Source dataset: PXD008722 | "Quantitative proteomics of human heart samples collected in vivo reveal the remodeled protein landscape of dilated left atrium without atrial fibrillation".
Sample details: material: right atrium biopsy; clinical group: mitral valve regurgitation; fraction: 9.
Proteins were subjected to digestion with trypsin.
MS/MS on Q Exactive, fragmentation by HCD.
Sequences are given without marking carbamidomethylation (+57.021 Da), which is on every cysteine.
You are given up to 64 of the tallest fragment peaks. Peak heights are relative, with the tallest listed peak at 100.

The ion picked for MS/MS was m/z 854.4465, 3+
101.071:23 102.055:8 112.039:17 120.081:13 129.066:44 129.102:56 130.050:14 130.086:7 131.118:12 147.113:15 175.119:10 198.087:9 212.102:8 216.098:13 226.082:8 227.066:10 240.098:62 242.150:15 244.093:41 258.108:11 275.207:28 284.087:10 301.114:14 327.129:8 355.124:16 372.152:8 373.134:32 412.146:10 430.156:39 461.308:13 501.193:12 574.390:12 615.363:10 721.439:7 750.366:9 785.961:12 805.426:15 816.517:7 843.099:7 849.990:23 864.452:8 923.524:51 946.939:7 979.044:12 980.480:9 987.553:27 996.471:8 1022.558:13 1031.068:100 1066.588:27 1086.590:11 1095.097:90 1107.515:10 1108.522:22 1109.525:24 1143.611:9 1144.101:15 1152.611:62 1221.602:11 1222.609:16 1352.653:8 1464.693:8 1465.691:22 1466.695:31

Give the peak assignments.
y1 at 147.113, y2 at 275.207, y4 at 461.308, y5 at 574.390, y7 at 816.517, y10++ at 615.363, y12++ at 721.439, y13++ at 785.961, y14++ at 849.990, y15++ at 923.524, y16++ at 987.553, y17++ at 1031.068, y18++ at 1066.588, y19++ at 1095.097, y20++ at 1152.611, b1 at 130.050, b2 at 258.108, b3 at 373.134, b4 at 430.156, b5 at 501.193, y1-H2O at 129.102, y1-NH3 at 130.086, y16-NH3++ at 979.044, y17-NH3++ at 1022.558, y19-NH3++ at 1086.590, y20-H2O++ at 1143.611, y20-NH3++ at 1144.101, b2-H2O at 240.098, b3-H2O at 355.124, b4-H2O at 412.146, a1 at 102.055, int GA at 129.066, int SQ-H2O at 198.087, int SQ at 216.098, int QD at 244.093, int QDG at 301.114, int QDGA at 372.152, immonium Q at 101.071, immonium F at 120.081

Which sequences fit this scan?
(+42.01)-SQDGASQFQEVIRQELELSVKK, probability 99%

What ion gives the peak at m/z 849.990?
m/z 849.990 corresponds to y14++, i.e. the last 14 residues (QEVIRQELELSVKK), charge 2+.

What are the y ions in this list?
y1, y2, y4, y5, y7, y10, y12, y13, y14, y15, y16, y17, y18, y19 and y20.

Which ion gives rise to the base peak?
The annotation at m/z 1031.068 is y17++, which stands for the last 17 residues (SQFQEVIRQELELSVKK), charge 2+.

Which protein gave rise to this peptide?
UTP--glucose-1-phosphate uridylyltransferase (UGP2, Q16851), residues 13 to 34.